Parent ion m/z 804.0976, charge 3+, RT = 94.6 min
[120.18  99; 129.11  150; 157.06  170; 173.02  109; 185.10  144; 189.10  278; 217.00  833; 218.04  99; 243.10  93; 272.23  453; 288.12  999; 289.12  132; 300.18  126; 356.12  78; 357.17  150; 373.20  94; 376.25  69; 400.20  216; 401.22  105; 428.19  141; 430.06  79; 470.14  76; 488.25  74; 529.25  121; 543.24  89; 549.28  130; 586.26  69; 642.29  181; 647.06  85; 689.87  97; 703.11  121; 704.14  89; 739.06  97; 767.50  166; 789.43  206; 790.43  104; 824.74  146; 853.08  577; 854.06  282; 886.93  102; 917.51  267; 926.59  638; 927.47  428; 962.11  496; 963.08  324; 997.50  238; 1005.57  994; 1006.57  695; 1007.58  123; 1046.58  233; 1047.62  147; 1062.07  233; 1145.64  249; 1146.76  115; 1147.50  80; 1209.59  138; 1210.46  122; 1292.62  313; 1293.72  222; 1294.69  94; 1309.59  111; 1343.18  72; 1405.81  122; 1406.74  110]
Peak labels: {"y2 +PR": 272.23, "y3 +K": 400.20, "y4 +E": 529.25, "y5 +I": 642.29, "y6 +F": 789.43, "y7 +K": 917.51, "y8 +E": 1046.58, "y9 +V": 1145.64, "y10 +F": 1292.62, "y10 2+": 647.06, "y11 +L": 1405.81, "y12 2+ +A": 739.06, "y13 2+ +G": 767.50, "y14 2+ +N": 824.74, "y15 2+ +G": 853.08, "y16 2+ +F": 926.59, "y17 2+ +A": 962.11, "y18 2+ +S": 1005.57, "y19 2+ +L": 1062.07, "b2 +SE": 217.00, "b3 +A": 288.12, "b5 +LS": 488.25, "y1-H2O": 157.06, "b5-H2O": 470.14, "a2": 189.10, "a4": 373.20, "imm F": 120.18, "y6 isotope": 790.43, "y8 isotope": 1047.62, "y9 isotope": 1146.76, "y10 isotope": 1293.72, "y11 isotope": 1406.74}
Best hit: SEALSAFGNGALFVEKFIEKPR (very strong, 99%)
Monoisotopic mass: 2409.2692 Da
Backbone bonds with an ion: 19 of 21
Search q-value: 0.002
Neutral mass: 2409.271 Da
Termini: one end was not made by the enzyme
Order not shown by the fragments: S1-E2, P21-R22

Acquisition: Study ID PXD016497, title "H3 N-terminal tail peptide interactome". The sample under study is from Xenopus laevis. The study asks why the histone variant H3.3, and in particular its serine 31, is required for Xenopus gastrulation. Biotinylated H3.3 N-terminal tail peptides (wild type, S31A, phospho-mimic S31D) were used as baits in pull-downs from interphase or mitotic Xenopus egg extracts to identify proteins attracted or repelled by the S31 change. Experimental condition: material: egg extract; extract: biotinylated H3.3 N-terminal tail peptide pull-down, streptavidin beads. Enzyme used for proteolysis: trypsin. The instrument was Orbitrap Fusion, and the fragmentation method was HCD. Expect fragment mass errors of up to 0.5 m/z.